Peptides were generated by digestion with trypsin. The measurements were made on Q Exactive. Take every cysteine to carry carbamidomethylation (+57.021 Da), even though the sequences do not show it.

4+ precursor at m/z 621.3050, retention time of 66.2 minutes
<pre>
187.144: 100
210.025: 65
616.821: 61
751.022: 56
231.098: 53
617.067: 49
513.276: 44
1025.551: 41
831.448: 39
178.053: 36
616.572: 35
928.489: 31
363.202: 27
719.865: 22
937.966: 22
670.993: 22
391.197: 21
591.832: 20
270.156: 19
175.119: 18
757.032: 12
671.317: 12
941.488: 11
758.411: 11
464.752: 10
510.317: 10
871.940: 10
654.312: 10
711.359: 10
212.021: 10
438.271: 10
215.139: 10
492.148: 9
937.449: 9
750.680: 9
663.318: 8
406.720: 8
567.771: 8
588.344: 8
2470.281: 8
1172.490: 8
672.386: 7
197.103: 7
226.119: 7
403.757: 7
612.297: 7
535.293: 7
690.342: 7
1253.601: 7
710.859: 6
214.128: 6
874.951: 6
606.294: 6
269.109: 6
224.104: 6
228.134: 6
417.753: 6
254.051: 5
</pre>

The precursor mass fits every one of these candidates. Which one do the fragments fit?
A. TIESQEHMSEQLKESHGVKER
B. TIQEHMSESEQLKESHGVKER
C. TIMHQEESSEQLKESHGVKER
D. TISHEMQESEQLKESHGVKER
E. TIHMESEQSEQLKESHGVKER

B

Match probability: 99%
Explained peaks: a2 187.144, y6++ 363.202, y17+++ 670.993, y10++ 591.832, y1 175.119, y8 941.488, y15++ 871.940, b2 215.139, y16++ 937.449, y7++ 406.720, y19++++ 567.771, y5 588.344, b10 1172.490, y9++ 535.293